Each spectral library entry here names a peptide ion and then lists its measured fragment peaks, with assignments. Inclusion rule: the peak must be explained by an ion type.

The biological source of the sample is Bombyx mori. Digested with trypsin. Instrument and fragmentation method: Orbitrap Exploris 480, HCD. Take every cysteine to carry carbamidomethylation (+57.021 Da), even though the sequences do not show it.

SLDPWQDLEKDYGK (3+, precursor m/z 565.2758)
159.092		33.4 [Imm-W]
173.129		100.0 [a2]
186.124		5.4 [y2-H2O]
201.124		30.1 [b2]
204.135		9.4 [y2]
316.151		8.0 [b3]
367.198		11.1 [y3]
413.200		6.0 [b4]
460.227		5.3 [y11^3]
482.221		6.1 [y4]
527.224		5.8 [internal DPWQ]
641.310		6.0 [y10^2]
689.839		11.2 [y11^2]
690.338		11.3 [y11^2 M+1]
739.370		6.6 [y6]
852.450		5.3 [y7]
967.475		12.4 [y8]
1078.508		9.2 [y9-NH3]
1095.538		10.1 [y9]
Chance of being right: 99%